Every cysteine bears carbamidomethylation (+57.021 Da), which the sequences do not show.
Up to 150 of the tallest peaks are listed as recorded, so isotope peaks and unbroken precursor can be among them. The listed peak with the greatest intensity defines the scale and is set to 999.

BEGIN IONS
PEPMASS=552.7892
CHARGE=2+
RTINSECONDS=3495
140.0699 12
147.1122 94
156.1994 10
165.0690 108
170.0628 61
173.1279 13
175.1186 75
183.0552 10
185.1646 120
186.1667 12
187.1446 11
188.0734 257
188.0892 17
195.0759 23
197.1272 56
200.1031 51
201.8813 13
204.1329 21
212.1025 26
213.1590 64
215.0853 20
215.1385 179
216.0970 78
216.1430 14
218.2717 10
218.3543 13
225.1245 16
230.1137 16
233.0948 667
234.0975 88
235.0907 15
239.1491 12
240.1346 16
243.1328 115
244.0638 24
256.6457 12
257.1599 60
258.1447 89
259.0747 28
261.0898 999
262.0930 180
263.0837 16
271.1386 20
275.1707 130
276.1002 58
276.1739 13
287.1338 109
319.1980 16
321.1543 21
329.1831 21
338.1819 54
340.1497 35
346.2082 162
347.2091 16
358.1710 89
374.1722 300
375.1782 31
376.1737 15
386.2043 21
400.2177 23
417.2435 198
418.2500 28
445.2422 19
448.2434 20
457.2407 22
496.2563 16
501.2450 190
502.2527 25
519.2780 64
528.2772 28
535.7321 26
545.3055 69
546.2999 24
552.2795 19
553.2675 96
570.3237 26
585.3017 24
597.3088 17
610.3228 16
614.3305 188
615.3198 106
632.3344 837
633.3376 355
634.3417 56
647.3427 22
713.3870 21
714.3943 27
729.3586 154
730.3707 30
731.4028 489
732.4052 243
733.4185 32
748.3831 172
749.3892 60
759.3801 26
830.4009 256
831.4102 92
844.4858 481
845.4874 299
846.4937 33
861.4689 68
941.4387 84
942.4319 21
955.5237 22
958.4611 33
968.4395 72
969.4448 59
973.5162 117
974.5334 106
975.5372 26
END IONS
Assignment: MELVSQAAQK
Probability correct: 0.99
Monoisotopic mass: 1103.5645 Da
Intensity explained: 74%
Backbone bonds with an ion: 9 of 9
Peaks accounted for: 147.11 (y1 +K); 275.17 (y2 +Q); 346.21 (y3 +A); 417.24 (y4 +A); 545.31 (y5 +Q); 632.33 (y6 +S); 731.40 (y7 +V); 844.49 (y8 +L); 973.52 (y9 +E); 261.09 (b2 +ME); 374.17 (b3 +L); 830.40 (b8); 958.46 (b9 +Q); 257.16 (y2-H2O); 258.14 (y2-NH3); 329.18 (y3-NH3); 400.22 (y4-NH3); 528.28 (y5-NH3); 614.33 (y6-H2O); 713.39 (y7-H2O); 955.52 (y9-H2O); 941.44 (b9-NH3); 233.09 (a2); 185.16 (internal LV-CO); 200.10 (internal QA); 213.16 (internal LV); 215.14 (internal EL-CO); 216.10 (internal SQ); 225.12 (internal EL-H2O); 243.13 (internal EL); 271.14 (internal QAA); 287.13 (internal SQA); 358.17 (internal SQAA); 386.20 (internal VSQA); 186.17 (internal LV-CO M+1); 216.14 (internal EL-CO M+1); 234.10 (a2 M+1); 262.09 (b2 M+1); 276.17 (y2 M+1); 347.21 (y3 M+1); 375.18 (b3 M+1); 418.25 (y4 M+1); 633.34 (y6 M+1); 634.34 (y6 M+2); 732.41 (y7 M+1); 831.41 (b8 M+1); 845.49 (y8 M+1); 846.49 (y8 M+2)

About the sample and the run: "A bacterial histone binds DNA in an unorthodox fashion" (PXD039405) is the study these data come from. Digestion was done with trypsin. Dissociation method: HCD.